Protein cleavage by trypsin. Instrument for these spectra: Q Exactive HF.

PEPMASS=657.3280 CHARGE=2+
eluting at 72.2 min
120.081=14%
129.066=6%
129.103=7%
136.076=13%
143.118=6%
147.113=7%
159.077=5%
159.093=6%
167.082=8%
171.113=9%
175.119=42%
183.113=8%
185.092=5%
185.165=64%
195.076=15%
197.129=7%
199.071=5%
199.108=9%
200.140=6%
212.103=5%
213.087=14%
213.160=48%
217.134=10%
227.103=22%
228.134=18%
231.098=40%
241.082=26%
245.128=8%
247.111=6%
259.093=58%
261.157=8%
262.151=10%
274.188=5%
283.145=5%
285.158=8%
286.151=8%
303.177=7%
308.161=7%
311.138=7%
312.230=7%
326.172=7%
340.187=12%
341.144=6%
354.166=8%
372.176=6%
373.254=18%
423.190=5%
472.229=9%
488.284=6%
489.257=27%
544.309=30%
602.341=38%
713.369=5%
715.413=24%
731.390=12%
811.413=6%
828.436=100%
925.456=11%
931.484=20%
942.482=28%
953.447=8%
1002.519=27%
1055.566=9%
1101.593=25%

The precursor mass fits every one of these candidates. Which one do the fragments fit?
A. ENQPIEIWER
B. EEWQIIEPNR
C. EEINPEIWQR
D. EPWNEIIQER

EEINPEIWQR, listed as C.

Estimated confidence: 0.99
What each peak is: 159.09: immonium W; 175.12: y1; 199.11: int. PE-CO; 200.14: int. IN-CO; 212.10: int. NP; 227.10: int. PE; 228.13: int. IN; 231.10: a2; 241.08: b2-H2O; 259.09: b2; 286.15: y2-NH3; 303.18: y2; 340.19: int. PEI; 341.14: int. NPE; 354.17: b3-H2O; 372.18: b3; 472.23: y3-NH3; 489.26: y3; 602.34: y4; 713.37: y5-H2O; 731.39: y5; 811.41: y6-NH3; 828.44: y6; 925.46: y7-NH3; 942.48: y7; 1055.57: y8
Probable co-eluting peptide: VIVATDNLDVVR [z=2] - 213.16: b2; 274.19: y2; 312.23: b3; 373.25: y3; 488.28: y4; 715.41: y6; 931.48: y8; 1002.52: y9; 1101.59: y10